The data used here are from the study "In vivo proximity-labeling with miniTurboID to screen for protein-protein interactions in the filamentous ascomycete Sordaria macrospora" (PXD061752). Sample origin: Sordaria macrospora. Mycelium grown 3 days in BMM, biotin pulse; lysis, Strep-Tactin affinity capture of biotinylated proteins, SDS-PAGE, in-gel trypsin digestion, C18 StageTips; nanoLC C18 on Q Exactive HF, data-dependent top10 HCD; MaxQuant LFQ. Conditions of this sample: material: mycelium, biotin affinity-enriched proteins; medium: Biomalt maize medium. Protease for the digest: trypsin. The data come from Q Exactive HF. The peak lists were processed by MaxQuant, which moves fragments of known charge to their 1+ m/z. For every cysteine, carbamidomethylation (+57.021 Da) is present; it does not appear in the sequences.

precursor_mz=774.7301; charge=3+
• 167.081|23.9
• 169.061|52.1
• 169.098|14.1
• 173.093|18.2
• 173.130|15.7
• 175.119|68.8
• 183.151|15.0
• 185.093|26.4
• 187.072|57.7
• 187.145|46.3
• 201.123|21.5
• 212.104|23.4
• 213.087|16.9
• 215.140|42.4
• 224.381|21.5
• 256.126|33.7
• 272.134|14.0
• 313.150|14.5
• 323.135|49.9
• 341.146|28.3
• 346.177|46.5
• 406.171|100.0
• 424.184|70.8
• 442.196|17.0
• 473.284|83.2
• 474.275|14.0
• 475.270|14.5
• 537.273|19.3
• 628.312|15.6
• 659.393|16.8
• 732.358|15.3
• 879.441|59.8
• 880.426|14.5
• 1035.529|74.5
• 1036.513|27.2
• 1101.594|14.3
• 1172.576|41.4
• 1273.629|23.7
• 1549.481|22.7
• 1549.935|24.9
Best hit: EGATTIYSLLTHGVFSGDAINR
Assignment confidence: probable, 90%
Competing matches: n/a
Molecular formula: C102H160N28O34 | Source protein: ribose-phosphate diphosphokinase (SMACR_02469, A0A8S8ZNB0) | Location: 334-355 | Species: Sordaria macrospora | Measured neutral mass: 2321.168 Da | Residues whose order the peaks leave open: E1-G2, A3-L10, G13-V14, S16-D18, A19-N21
Marked peaks:
169.061 → b2-H2O
173.093 → int(AT)
173.130 → int(SL-CO)
175.119 → y1
187.072 → b2
187.145 → int(TI-CO)
201.123 → int(SL)
215.140 → int(TI)
272.134 → y2-NH3
341.146 → b4-H2O
442.196 → b5-H2O
473.284 → y4
628.312 → y6-NH3
732.358 → y7
879.441 → y8
1035.529 → y10
1172.576 → y11
1273.629 → y12